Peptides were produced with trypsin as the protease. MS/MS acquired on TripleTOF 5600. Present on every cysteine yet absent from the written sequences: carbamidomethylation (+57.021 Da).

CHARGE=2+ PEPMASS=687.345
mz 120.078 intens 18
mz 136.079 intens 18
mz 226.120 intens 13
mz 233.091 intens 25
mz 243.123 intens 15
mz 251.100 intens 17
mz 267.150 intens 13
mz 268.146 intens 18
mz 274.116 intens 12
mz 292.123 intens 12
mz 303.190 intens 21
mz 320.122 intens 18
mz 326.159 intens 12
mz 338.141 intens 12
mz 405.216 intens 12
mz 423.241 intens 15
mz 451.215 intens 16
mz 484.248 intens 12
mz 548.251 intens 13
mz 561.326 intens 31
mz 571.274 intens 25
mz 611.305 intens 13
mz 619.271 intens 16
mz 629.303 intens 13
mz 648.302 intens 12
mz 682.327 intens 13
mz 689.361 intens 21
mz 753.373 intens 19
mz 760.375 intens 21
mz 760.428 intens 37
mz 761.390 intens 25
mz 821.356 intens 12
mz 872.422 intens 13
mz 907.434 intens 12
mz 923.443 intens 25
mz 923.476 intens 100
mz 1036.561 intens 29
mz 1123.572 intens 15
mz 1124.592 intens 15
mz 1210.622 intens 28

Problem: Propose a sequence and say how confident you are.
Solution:
* YSSLYAQLCLR	99%

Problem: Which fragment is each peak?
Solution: b2-H2O (233.091), b2 (251.100), b3-H2O (320.122), b3 (338.141), b4 (451.215), y4 (561.326), y6 (760.428), y7 (923.476), y8 (1036.561), y9 (1123.572), y10 (1210.622)